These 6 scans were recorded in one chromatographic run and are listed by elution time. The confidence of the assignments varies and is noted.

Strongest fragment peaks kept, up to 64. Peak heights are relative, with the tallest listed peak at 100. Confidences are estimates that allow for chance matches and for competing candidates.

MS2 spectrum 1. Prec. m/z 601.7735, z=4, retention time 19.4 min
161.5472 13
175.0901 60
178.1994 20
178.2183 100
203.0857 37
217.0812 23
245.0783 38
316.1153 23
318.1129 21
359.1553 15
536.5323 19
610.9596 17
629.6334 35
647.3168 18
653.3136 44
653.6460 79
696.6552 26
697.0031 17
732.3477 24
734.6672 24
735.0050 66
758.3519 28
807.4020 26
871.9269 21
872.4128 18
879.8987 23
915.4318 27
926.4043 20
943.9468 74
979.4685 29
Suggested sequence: MADEAGSEADHEGT(-18.01)HSTKRGHAK
Conf.: speculative
Other possibilities: MADEAGSEADHEGTHST(-18.01)KRGHAK (speculative); MADEAGSEAD(-18.01)HEGTHSTKRGHAK (speculative); MADEAGSEADHEGTHS(-18.01)TKRGHAK (speculative)
Assigned peaks (best match): a2 at 175.0901; b2 at 203.0857; internal SE at 217.0812; internal DE at 245.0783; internal ADE at 316.1153; b3 at 318.1129; b16+++ at 536.5323; y18+++ at 629.6334; y19+++ at 653.3136; y19+++ isotope at 653.6460; y21+++ at 734.6672; y22+++ at 758.3519; y15++ at 807.4020; y16++ at 871.9269; y17++ at 915.4318; y18++ at 943.9468; y19++ at 979.4685

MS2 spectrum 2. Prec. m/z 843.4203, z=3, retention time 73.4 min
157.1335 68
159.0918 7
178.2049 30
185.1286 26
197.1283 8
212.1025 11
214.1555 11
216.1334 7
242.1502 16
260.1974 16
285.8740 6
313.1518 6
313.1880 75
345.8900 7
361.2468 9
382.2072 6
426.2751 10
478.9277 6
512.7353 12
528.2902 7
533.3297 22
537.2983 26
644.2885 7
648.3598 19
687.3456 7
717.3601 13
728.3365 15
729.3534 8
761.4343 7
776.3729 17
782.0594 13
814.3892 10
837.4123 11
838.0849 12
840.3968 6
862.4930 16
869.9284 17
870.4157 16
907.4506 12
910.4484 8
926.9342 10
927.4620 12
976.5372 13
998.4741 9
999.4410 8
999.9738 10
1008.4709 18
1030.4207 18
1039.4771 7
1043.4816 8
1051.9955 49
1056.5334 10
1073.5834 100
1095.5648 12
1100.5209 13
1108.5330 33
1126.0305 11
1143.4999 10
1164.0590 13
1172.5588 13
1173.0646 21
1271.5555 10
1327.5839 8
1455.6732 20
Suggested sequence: AIQLSYNPDESSKPNTIDTATLK, carrying a sodium ion in place of a proton (+21.982 Da) at an undetermined site
Conf.: good
Assigned peaks: a2 at 157.1335; b2 at 185.1286; internal NP at 212.1025; internal IQ-CO at 214.1555; internal SK at 216.1334; internal IQ at 242.1502; y2 at 260.1974; internal PNT at 313.1518; b3 at 313.1880; y3 at 361.2468; b4 at 426.2751; y10-H2O++ at 528.2902; y5 at 533.3297; y10++ at 537.2983; y6 at 648.3598; b13++ at 728.3365; y7 at 761.4343; parent-H2O+++ at 837.4123; y8 at 862.4930; y16++ at 869.9284; y17++ at 926.9342; y9 at 976.5372; b18++ at 998.4741; y18-NH3++ at 999.9738; y18++ at 1008.4709; y19-NH3++ at 1043.4816; y19++ at 1051.9955; y10 at 1073.5834; y20++ at 1108.5330; b21-H2O++ at 1126.0305; y21-NH3++ at 1164.0590; y21++ at 1172.5588; y21++ isotope at 1173.0646; b12 at 1327.5839; b13 at 1455.6732

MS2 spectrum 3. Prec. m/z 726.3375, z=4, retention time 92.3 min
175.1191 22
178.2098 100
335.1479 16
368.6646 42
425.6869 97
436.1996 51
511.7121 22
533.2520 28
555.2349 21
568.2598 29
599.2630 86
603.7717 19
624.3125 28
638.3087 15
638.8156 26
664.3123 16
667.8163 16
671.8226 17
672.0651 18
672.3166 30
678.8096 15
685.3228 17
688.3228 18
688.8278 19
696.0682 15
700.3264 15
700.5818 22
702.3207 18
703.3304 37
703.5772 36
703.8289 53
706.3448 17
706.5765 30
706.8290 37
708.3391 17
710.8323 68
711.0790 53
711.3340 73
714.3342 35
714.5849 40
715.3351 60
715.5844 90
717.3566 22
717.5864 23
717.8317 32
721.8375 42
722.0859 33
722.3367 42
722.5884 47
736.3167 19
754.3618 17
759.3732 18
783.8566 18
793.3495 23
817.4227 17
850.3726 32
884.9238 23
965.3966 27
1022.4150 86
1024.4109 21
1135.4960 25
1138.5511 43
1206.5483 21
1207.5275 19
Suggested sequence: not identified

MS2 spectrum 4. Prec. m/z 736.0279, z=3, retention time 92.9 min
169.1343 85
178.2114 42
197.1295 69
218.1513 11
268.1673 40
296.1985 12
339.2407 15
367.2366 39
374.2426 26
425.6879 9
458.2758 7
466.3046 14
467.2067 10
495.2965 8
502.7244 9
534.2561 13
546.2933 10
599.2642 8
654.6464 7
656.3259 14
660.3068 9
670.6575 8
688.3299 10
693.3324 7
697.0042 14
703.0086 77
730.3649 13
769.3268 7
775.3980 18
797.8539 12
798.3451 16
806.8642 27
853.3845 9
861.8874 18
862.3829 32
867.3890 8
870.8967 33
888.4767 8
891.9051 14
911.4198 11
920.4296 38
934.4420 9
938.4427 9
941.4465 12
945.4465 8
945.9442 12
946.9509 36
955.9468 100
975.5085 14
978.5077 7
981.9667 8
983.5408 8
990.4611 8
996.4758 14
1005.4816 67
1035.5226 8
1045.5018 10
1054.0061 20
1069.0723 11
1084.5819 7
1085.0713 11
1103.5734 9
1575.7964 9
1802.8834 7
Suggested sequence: VPVAVQGEDAVQSLTQGDGVAK with a calcium ion in place of two protons (+37.947 Da); the site is not settled
Conf.: good
Assigned peaks: a2 at 169.1343; b2 at 197.1295; y2 at 218.1513; internal PVA at 268.1673; b3 at 296.1985; a4 at 339.2407; b4 at 367.2366; y4 at 374.2426; b5 at 466.3046; internal PVAVQ at 495.2965; y6 at 546.2933; y20+++ at 670.6575; y21+++ at 703.0086; y8 at 775.3980; y16-H2O++ at 797.8539; y16-NH3++ at 798.3451; y16++ at 806.8642; y17-H2O++ at 861.8874; y17-NH3++ at 862.3829; y17++ at 870.8967; y9 at 888.4767; y18-H2O++ at 911.4198; y18++ at 920.4296; y19-H2O++ at 946.9509; y19++ at 955.9468; y10 at 975.5085; y20-H2O++ at 996.4758; y20++ at 1005.4816; y21-NH3++ at 1045.5018; y21++ at 1054.0061; y11 at 1103.5734

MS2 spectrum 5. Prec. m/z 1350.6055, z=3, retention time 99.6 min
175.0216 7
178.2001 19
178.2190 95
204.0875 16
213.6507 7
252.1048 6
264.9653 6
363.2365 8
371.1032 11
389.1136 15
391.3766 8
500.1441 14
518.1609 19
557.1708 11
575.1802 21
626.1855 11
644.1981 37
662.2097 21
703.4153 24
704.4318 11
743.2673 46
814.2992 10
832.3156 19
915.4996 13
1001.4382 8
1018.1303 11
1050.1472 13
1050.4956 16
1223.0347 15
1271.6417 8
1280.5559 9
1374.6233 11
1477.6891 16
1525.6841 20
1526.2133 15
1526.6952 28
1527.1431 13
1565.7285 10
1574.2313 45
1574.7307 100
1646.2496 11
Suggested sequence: C(+39.99)SGTEGSVAAPPPVAQLPDAETPSEEDC(+57.02)MFGNGKGYRGK
Conf.: speculative
Assigned peaks: b4-H2O at 371.1032; b4 at 389.1136; b5-H2O at 500.1441; b5 at 518.1609; b6-H2O at 557.1708; b6 at 575.1802; b7-H2O at 644.1981; b7 at 662.2097; b8-H2O at 743.2673; b9-H2O at 814.2992; b9 at 832.3156; y22++ at 1223.0347; y12 at 1374.6233; y28++ at 1525.6841; y29-NH3++ at 1565.7285; y29++ at 1574.2313; y29++ isotope at 1574.7307

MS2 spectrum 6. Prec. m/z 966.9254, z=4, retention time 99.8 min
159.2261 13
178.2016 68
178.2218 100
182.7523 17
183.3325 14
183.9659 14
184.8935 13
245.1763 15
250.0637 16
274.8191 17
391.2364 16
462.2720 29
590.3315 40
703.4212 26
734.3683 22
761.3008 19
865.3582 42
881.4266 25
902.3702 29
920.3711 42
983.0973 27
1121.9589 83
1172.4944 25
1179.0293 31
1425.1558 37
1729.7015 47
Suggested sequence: C(+57.02)SGTEGSVAAPPPVAQLPDAETPSEEDC(+57.02)MFGN(-17.03)GKGYR
Conf.: speculative
Assigned peaks: internal PPPV at 391.2364; internal PPPVA at 462.2720; internal PPPVAQ at 590.3315; y7 at 734.3683; y15++ at 865.3582; y8 at 881.4266; b10-H2O at 902.3702; b10 at 920.3711; y20++ at 1121.9589; y10 at 1172.4944; y15 at 1729.7015

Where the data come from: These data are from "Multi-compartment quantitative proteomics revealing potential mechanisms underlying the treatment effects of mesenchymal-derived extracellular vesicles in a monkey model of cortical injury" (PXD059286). Source species: Macaca mulatta. Conditions of this sample: material: depleted plasma; health: cortical injury of primary motor cortex; time: 14 days after injury (before second infusion). Digested with trypsin. Acquired on Orbitrap Fusion Lumos with HCD.